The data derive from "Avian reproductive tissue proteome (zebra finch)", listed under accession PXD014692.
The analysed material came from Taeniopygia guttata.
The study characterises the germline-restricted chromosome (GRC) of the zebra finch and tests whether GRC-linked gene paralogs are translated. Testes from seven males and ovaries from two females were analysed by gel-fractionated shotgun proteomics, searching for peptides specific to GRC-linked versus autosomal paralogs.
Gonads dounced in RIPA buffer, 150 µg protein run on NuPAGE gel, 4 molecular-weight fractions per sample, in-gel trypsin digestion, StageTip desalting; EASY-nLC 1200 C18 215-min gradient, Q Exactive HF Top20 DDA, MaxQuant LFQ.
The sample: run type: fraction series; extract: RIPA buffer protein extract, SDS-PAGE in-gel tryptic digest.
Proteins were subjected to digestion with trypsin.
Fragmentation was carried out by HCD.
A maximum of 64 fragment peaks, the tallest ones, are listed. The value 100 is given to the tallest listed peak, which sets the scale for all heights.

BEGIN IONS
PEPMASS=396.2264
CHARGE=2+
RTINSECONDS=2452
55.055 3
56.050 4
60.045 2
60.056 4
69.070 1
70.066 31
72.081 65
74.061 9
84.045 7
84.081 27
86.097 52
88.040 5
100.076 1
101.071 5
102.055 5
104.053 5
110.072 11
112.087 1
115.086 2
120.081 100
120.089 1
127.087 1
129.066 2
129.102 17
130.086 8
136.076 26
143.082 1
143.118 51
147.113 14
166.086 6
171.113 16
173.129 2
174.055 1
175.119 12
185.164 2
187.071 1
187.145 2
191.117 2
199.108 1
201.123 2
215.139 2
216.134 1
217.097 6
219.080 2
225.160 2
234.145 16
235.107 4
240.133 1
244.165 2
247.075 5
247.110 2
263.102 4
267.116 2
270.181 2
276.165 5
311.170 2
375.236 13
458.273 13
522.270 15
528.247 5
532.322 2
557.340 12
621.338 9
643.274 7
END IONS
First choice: GLVM(+15.99)VTR (confidence 0.99)
PTMs: oxidation on M4
Formula: C33H62N10O10S
Calculated mass: 790.4371 Da
Matched intensity: 44%
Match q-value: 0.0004
Species: Taeniopygia guttata
Observed mass: 790.438 Da
Ions assigned:
72.08 → imm. V
74.06 → imm. T
86.10 → imm. L/I
104.05 → imm. M
112.09 → imm. R-NH3
143.12 → a2+
171.11 → b2+
175.12 → y1+
270.18 → b3+
276.17 → y2+
311.17 → y5++
375.24 → y3+
458.27 → y4-CH4SO+
522.27 → y4+
557.34 → y5-CH4SO+
621.34 → y5+